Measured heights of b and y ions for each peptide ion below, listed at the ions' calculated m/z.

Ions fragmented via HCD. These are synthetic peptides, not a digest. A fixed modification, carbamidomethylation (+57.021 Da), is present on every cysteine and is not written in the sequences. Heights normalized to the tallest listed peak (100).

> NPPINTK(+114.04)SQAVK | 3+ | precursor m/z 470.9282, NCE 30
mz:147.113 ab:28 (y(1)) / mz:212.103 ab:13 (b(2)) / mz:246.181 ab:15 (y(2)) / mz:266.658 ab:2 (y(5)^2)
mz:309.156 ab:4 (b(3)) / mz:317.218 ab:17 (y(3)) / mz:387.727 ab:4 (y(6)^2) / mz:422.240 ab:10 (b(4))
mz:438.251 ab:12 (y(7)^2) / mz:440.238 ab:2 (b(7)^2) / mz:445.277 ab:10 (y(4)) / mz:495.272 ab:8 (y(8)^2)
mz:532.309 ab:100 (y(5)) / mz:536.283 ab:4 (b(5)) / mz:551.814 ab:6 (y(9)^2) / mz:600.341 ab:85 (y(10)^2)
mz:637.330 ab:3 (b(6)) / mz:648.867 ab:41 (y(11)^2) / mz:774.447 ab:9 (y(6)) / mz:875.495 ab:8 (y(7))
mz:989.537 ab:21 (y(8)) / mz:1102.621 ab:5 (y(9))

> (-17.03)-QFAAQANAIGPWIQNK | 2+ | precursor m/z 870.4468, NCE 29
mz:147.113 ab:8 (y(1)) / mz:259.108 ab:2 (b(2)) / mz:261.156 ab:16 (y(2)) / mz:330.145 ab:46 (b(3))
mz:389.214 ab:25 (y(3)) / mz:401.182 ab:45 (b(4)) / mz:502.298 ab:14 (y(4)) / mz:529.241 ab:30 (b(5))
mz:600.278 ab:40 (b(6)) / mz:670.359 ab:1 (y(12)^2) / mz:688.378 ab:2 (y(5)) / mz:714.321 ab:8 (b(7))
mz:785.358 ab:82 (b(8)) / mz:842.452 ab:100 (y(7)) / mz:898.442 ab:4 (b(9)) / mz:955.536 ab:30 (y(8))
mz:1026.573 ab:16 (y(9)) / mz:1140.616 ab:25 (y(10)) / mz:1211.653 ab:24 (y(11)) / mz:1339.712 ab:3 (y(12))

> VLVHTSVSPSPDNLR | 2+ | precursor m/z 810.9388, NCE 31
mz:175.119 ab:16 (y(1)) / mz:213.160 ab:28 (b(2)) / mz:402.246 ab:29 (y(3)) / mz:449.287 ab:26 (b(4))
mz:550.335 ab:21 (b(5)) / mz:614.326 ab:8 (y(5)) / mz:637.367 ab:6 (b(6)) / mz:655.328 ab:52 (y(12)^2)
mz:701.358 ab:5 (y(6)) / mz:704.863 ab:15 (y(13)^2) / mz:736.435 ab:8 (b(7)) / mz:798.410 ab:55 (y(7))
mz:823.467 ab:12 (b(8)) / mz:885.442 ab:77 (y(8)) / mz:984.511 ab:37 (y(9)) / mz:1071.543 ab:81 (y(10))
mz:1172.591 ab:100 (y(11)) / mz:1309.650 ab:27 (y(12)) / mz:1408.718 ab:10 (y(13))

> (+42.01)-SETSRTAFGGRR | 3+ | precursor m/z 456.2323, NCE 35
mz:130.050 ab:57 (b(1)) / mz:175.119 ab:100 (y(1)) / mz:194.624 ab:3 (y(3)^2) / mz:223.135 ab:12 (y(4)^2)
mz:259.092 ab:4 (b(2)) / mz:296.669 ab:21 (y(5)^2) / mz:331.220 ab:1 (y(2)) / mz:332.188 ab:12 (y(6)^2)
mz:360.140 ab:3 (b(3)) / mz:382.712 ab:28 (y(7)^2) / mz:388.242 ab:6 (y(3)) / mz:445.263 ab:32 (y(4))
mz:460.762 ab:3 (y(8)^2) / mz:504.278 ab:17 (y(9)^2) / mz:554.802 ab:38 (y(10)^2) / mz:592.331 ab:13 (y(5))
mz:596.789 ab:12 (b(11)^2) / mz:603.273 ab:7 (b(5)) / mz:619.323 ab:19 (y(11)^2) / mz:663.369 ab:4 (y(6))
mz:704.321 ab:7 (b(6)) / mz:764.416 ab:3 (y(7)) / mz:775.358 ab:14 (b(7)) / mz:922.427 ab:1 (b(8))
mz:1036.469 ab:1 (b(10))

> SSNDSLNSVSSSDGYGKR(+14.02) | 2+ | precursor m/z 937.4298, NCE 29
mz:189.135 ab:14 (y(1)) / mz:374.251 ab:5 (y(3)) / mz:404.141 ab:14 (b(4)) / mz:491.173 ab:13 (b(5))
mz:594.336 ab:41 (y(5)) / mz:604.257 ab:4 (b(6)) / mz:635.805 ab:4 (y(12)^2) / mz:735.863 ab:16 (y(14)^2)
mz:796.395 ab:11 (y(7)) / mz:850.398 ab:5 (y(16)^2) / mz:883.427 ab:30 (y(8)) / mz:904.401 ab:4 (b(9))
mz:970.459 ab:100 (y(9)) / mz:1069.527 ab:29 (y(10)) / mz:1156.559 ab:41 (y(11)) / mz:1270.602 ab:53 (y(12))
mz:1383.686 ab:7 (y(13)) / mz:1470.718 ab:7 (y(14))

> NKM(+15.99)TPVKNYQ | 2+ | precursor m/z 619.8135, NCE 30
mz:147.076 ab:100 (y(1)) / mz:243.145 ab:42 (b(2)) / mz:310.140 ab:32 (y(2)) / mz:390.181 ab:10 (b(3))
mz:491.228 ab:21 (b(4)) / mz:546.779 ab:44 (b(9)^2) / mz:552.278 ab:29 (y(4)) / mz:562.792 ab:18 (y(9)^2)
mz:748.399 ab:53 (y(6)) / mz:849.446 ab:31 (y(7)) / mz:996.482 ab:38 (y(8)) / mz:1092.551 ab:28 (b(9))

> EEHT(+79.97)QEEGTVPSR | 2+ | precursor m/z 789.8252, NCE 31
mz:175.119 ab:10 (y(1)) / mz:359.204 ab:100 (y(3)) / mz:396.151 ab:26 (b(3)) / mz:458.272 ab:12 (y(4))
mz:559.320 ab:6 (y(5)) / mz:577.165 ab:5 (b(4)) / mz:616.341 ab:34 (y(6)) / mz:660.783 ab:41 (y(11)^2)
mz:705.224 ab:4 (b(5)) / mz:745.384 ab:29 (y(7)) / mz:874.427 ab:33 (y(8)) / mz:1002.485 ab:31 (y(9))

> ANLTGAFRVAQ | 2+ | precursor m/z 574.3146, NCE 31
mz:147.076 ab:14 (y(1)) / mz:186.087 ab:80 (b(2)) / mz:218.114 ab:8 (y(2)) / mz:299.171 ab:20 (b(3))
mz:374.709 ab:1 (y(7)^2) / mz:400.219 ab:9 (b(4)) / mz:416.227 ab:1 (b(8)^2) / mz:425.233 ab:2 (y(8)^2)
mz:457.241 ab:1 (b(5)) / mz:473.283 ab:10 (y(4)) / mz:481.775 ab:2 (y(9)^2) / mz:528.278 ab:2 (b(6))
mz:620.352 ab:22 (y(5)) / mz:691.389 ab:14 (y(6)) / mz:748.410 ab:100 (y(7)) / mz:831.447 ab:7 (b(8))
mz:849.458 ab:95 (y(8)) / mz:930.516 ab:3 (b(9)) / mz:962.542 ab:22 (y(9)) / mz:1001.553 ab:8 (b(10))

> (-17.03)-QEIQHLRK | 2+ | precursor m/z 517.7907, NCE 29
mz:147.113 ab:24 (y(1)) / mz:241.082 ab:9 (b(2)) / mz:277.182 ab:12 (y(4)^2) / mz:303.214 ab:36 (y(2))
mz:341.211 ab:24 (y(5)^2) / mz:354.166 ab:19 (b(3)) / mz:397.753 ab:41 (y(6)^2) / mz:416.298 ab:44 (y(3))
mz:444.738 ab:43 (b(7)^2) / mz:482.225 ab:6 (b(4)) / mz:553.357 ab:100 (y(4)) / mz:619.283 ab:31 (b(5))
mz:681.415 ab:33 (y(5)) / mz:732.367 ab:13 (b(6)) / mz:888.469 ab:17 (b(7))

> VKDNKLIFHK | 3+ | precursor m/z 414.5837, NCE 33
mz:147.113 ab:69 (y(1)) / mz:228.171 ab:15 (b(2)) / mz:284.172 ab:100 (y(2)) / mz:343.198 ab:22 (b(3))
mz:431.240 ab:74 (y(3)) / mz:457.241 ab:7 (b(4)) / mz:507.790 ab:39 (y(8)^2) / mz:544.324 ab:72 (y(4))
mz:571.838 ab:37 (y(9)^2) / mz:585.336 ab:17 (b(5)) / mz:657.408 ab:54 (y(5)) / mz:785.503 ab:10 (y(6))
mz:899.546 ab:6 (y(7)) / mz:1014.573 ab:21 (y(8))

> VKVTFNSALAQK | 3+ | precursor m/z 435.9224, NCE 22
mz:147.113 ab:7 (y(1)) / mz:228.171 ab:9 (b(2)) / mz:230.150 ab:13 (y(4)^2) / mz:265.668 ab:6 (y(5)^2)
mz:275.171 ab:7 (y(2)) / mz:288.181 ab:2 (b(5)^2) / mz:309.184 ab:6 (y(6)^2) / mz:327.239 ab:2 (b(3))
mz:345.203 ab:8 (b(6)^2) / mz:346.208 ab:48 (y(3)) / mz:366.206 ab:8 (y(7)^2) / mz:388.719 ab:10 (b(7)^2)
mz:424.237 ab:15 (b(8)^2) / mz:428.287 ab:5 (b(4)) / mz:439.740 ab:2 (y(8)^2) / mz:459.293 ab:100 (y(4))
mz:530.330 ab:38 (y(5)) / mz:539.798 ab:2 (y(10)^2) / mz:575.355 ab:9 (b(5)) / mz:603.846 ab:18 (y(11)^2)
mz:617.362 ab:36 (y(6)) / mz:689.398 ab:7 (b(6)) / mz:731.405 ab:9 (y(7)) / mz:776.430 ab:9 (b(7))
mz:847.467 ab:7 (b(8)) / mz:878.473 ab:2 (y(8)) / mz:979.521 ab:1 (y(9))